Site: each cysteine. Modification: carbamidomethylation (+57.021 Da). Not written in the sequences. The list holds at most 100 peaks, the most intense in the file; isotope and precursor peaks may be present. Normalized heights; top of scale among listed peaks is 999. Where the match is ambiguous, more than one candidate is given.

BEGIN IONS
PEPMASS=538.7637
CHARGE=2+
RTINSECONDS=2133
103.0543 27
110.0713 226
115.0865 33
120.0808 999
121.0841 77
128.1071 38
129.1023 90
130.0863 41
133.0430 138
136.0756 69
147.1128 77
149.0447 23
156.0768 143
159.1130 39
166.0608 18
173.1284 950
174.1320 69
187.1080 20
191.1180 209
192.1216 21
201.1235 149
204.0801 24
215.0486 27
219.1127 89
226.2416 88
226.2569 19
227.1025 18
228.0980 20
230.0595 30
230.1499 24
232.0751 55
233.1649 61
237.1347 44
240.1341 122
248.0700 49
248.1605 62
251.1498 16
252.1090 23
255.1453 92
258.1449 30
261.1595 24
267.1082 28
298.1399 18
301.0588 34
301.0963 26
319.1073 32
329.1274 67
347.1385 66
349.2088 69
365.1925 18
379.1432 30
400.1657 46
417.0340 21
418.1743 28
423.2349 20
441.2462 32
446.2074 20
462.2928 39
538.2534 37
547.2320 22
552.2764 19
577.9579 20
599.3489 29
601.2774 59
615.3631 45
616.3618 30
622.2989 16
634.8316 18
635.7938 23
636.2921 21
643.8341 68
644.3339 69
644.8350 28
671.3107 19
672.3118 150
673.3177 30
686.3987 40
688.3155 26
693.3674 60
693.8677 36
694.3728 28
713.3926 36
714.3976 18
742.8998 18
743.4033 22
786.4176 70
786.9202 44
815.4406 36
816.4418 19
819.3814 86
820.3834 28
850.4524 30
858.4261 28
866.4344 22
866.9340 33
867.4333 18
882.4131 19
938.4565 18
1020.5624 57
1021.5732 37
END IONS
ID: GSLFACSVVH
Confidence: confident
Mods: only the fixed ones
Mass error: +0.7 ppm
Backbone bonds with an ion: 6 of 9
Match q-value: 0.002
Observed mass: 1075.513 Da
Fragment ions: 110.07 is immonium H, 120.08 is immonium F, 121.08 is immonium F iso1, 133.04 is immonium C(cam), 156.08 is y1+, 230.15 is a3+, 237.13 is y2-H2O+, 240.13 is b3-H2O+, 255.15 is y2+, 258.14 is b3+, 301.10 is int ACS-H2O, 319.11 is int ACS, 329.13 is int CSV-H2O, 347.14 is int CSV, 379.14 is int FAC, 418.17 is int ACSV, 423.23 is y4-H2O+, 441.25 is y4+, 446.21 is int CSVV, 601.28 is y5+, 672.31 is y6+, 673.32 is y6+ iso1, 819.38 is y7+, 820.38 is y7+ iso1

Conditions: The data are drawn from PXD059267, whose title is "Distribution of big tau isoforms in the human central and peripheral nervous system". The sample material stems from Homo sapiens. Tissue homogenates; tau immunoprecipitated with antibody cocktail, reduced/alkylated, on-bead trypsin digestion, HLB desalting; nanoLC C18 (HSS T3) 55 min gradient on Orbitrap Exploris 480, positive mode DDA with HCD. Sample conditions: material: spinal cord. Protein digestion was performed with trypsin. MS instrument: Orbitrap Exploris 480 | fragmentation: HCD.